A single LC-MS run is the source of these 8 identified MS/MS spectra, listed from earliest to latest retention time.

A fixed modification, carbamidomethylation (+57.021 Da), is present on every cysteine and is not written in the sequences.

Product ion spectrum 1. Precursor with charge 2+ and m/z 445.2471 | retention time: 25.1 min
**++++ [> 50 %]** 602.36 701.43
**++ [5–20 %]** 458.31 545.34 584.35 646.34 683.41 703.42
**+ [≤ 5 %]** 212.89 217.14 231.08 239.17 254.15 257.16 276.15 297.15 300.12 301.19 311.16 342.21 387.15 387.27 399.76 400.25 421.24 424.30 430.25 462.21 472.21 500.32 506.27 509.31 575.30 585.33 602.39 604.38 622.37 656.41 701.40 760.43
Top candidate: GMVGSAIVR (prob. 0.99)
Peaks accounted for:
602.36: y6+
701.43: y7+
545.34: y5+
584.35: y6-H2O+
458.31: y4+
683.41: y7-H2O+
342.21: y7-H2O++
585.33: y6-NH3+
387.27: y3+
257.16: y2-NH3+

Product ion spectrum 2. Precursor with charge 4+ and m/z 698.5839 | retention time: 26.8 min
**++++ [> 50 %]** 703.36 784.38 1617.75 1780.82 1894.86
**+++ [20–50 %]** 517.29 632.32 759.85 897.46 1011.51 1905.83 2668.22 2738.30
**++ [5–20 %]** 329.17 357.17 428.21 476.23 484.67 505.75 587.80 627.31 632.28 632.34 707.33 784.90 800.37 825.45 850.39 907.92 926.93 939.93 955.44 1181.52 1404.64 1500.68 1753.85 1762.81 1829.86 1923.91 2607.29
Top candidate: DAGLKPSDINYVNAHGTSTM[+15.9949]ADGIEAK (prob. 0.99)
Peaks accounted for:
1894.86: y18+
784.38: b8+
1617.75: y16+
703.36: y7+
1780.82: y17+
1011.51: b10+
897.46: b9+
759.85: y15++
632.32: y6+
517.29: y5+
1923.91: b19-H2O+
1500.68: y15-H2O+
1404.64: y14+
1753.85: b17+
800.37: y16-H2O++
850.39: y8+
632.28: y18+++
1762.81: y17-H2O+
357.17: b4+
476.23: y9++
587.80: b11++

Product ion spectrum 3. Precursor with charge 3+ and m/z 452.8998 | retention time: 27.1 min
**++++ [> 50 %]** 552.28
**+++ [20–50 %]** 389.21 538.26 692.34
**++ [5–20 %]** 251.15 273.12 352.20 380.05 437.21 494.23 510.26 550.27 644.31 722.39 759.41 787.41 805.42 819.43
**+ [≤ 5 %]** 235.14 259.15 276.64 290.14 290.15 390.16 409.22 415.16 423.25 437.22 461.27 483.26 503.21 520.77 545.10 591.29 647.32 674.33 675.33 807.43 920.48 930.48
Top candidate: DAIHTPGIYVDR (prob. 0.99)
Peaks accounted for:
552.28: y4+
389.21: y3+
692.34: b7+
538.26: b5+
819.43: y7+
722.39: y6+
352.20: int. IHT
805.42: b8+
437.21: b4+
273.12: y2-NH3+
787.41: b8-H2O+
674.33: b7-H2O+
409.22: a4+
520.77: y9-NH3++
920.48: y8+
290.14: y2+
276.64: y4++

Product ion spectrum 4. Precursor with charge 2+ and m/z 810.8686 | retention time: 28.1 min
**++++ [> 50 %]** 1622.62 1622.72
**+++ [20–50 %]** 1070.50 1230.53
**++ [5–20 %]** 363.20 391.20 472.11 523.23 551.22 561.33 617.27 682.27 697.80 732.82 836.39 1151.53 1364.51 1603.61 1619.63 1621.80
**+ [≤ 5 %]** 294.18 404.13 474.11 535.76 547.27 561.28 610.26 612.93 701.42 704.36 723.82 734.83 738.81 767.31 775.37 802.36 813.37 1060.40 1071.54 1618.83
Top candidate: GVAYCPHCDGPLFK (prob. 0.90)
Peaks accounted for:
1230.53: y10+
1070.50: y9+
523.23: a5+
732.82: y12++
551.22: b5+
363.20: a4+
561.33: y5+
391.20: b4+
836.39: y7+
294.18: y2+
767.31: b7-H2O+
535.76: y9++
802.36: p-NH3++
1060.40: b9+
723.82: y12-H2O++

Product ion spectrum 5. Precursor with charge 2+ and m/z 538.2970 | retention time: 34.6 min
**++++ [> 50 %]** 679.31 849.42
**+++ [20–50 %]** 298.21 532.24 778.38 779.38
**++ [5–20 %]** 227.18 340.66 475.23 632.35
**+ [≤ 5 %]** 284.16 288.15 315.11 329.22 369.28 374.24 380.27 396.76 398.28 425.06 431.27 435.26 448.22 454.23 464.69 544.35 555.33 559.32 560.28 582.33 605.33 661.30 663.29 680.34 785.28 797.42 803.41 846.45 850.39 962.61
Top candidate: LIAVFGAGGDR (prob. 0.99)
Peaks accounted for:
679.31: y7+
849.42: y9+
532.24: y6+
298.21: b3+
778.38: y8+
227.18: b2+
431.27: int. IAVF
661.30: y7-H2O+
544.35: b5+

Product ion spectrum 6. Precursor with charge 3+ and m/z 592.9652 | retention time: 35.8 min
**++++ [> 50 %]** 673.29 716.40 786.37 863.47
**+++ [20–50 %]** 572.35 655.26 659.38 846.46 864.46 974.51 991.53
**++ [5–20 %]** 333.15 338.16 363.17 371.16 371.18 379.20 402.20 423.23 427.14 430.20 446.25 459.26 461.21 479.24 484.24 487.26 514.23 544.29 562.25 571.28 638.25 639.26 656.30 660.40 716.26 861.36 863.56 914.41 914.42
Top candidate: SQSQQNIQFGSLNIGR (prob. 0.90)
Peaks accounted for:
716.40: y7+
863.47: y8+
786.37: b7+
673.29: b6+
991.53: y9+
572.35: y5+
659.38: y6+
974.51: y9-NH3+
914.42: b8+
459.26: y4+
544.29: y10-NH3++
487.26: y9-H2O++
423.23: y8-H2O++

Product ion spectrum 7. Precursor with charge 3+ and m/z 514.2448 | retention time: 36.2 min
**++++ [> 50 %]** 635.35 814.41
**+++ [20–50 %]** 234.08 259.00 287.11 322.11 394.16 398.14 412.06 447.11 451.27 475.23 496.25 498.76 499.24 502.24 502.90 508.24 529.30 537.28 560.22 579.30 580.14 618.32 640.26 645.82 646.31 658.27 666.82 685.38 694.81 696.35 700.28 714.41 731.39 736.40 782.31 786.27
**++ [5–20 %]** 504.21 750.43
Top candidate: EHMPYFTPSYLR (prob. 0.90)
Peaks accounted for:
635.35: y5+
736.40: y6+
398.14: b3+
658.27: b5+
618.32: y5-NH3+
508.24: p-H2O+++
640.26: b5-H2O+
451.27: y3+

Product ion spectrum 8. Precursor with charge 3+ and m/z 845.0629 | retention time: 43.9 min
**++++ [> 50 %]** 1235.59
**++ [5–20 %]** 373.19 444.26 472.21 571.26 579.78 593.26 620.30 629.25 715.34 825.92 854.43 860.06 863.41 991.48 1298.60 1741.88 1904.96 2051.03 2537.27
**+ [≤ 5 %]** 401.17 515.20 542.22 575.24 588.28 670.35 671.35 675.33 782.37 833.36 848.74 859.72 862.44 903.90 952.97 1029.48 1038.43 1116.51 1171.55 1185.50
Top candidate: GDIDGGNPTGPGFIPFQSDTQDGIK (prob. 0.90)
Peaks accounted for:
1235.59: y11+
1298.60: b14+
1904.96: y18+
629.25: b7+
863.41: y8+
991.48: y9+
373.19: int. PFQ
952.97: y18++
1029.48: y20-H2O++
1185.50: b13+
515.20: b6+
401.17: b4+
1038.43: b12+

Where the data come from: Sample organism: Caulobacter vibrioides NA1000. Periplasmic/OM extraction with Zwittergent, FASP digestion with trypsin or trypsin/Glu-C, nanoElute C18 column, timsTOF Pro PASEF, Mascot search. The sample: strain: NA1000; medium: PYE. Peptides were produced with trypsin as the protease. Acquired on timsTOF Pro.